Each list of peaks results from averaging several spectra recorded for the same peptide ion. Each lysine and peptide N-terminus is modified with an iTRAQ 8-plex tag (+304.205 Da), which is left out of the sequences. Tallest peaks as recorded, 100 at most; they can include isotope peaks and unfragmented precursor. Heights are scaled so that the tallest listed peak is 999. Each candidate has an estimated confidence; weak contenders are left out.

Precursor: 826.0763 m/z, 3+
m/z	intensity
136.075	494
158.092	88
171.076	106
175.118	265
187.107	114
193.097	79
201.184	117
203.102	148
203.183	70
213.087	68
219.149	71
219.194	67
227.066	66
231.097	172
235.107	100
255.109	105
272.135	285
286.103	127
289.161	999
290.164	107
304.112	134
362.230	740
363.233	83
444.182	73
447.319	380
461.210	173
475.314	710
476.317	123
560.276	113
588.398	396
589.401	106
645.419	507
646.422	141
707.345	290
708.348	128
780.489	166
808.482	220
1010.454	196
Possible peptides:
* GILGYTEDDVVSTDFVGDNR (99%)
Modified residues: only the fixed ones
Elemental formula: C100[13C]7H166N27[15N]O39
Theoretical neutral mass: 2475.2072 Da
Share of listed intensity explained: 91%
Peaks accounted for:
175.118	y1
289.161	y2
461.210	y4
560.276	y5
707.345	y6
1010.454	y9
362.230	b1
475.314	b2
588.398	b3
645.419	b4
808.482	b5
158.092	y1-NH3
272.135	y2-NH3
444.182	y4-NH3
447.319	a2
780.489	a5
187.107	int(VS)
203.102	int(TE-CO)
213.087	int(TE-H2O)
231.097	int(TE)
286.103	int(STD-H2O)
304.112	int(STD)
136.075	imm. Y
290.164	y2 13C
363.233	b1 13C
476.317	b2 13C
589.401	b3 13C
646.422	b4 13C
708.348	y6 13C

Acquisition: Sampled organism(s): Arabidopsis thaliana. MS2 fragmentation method: HCD.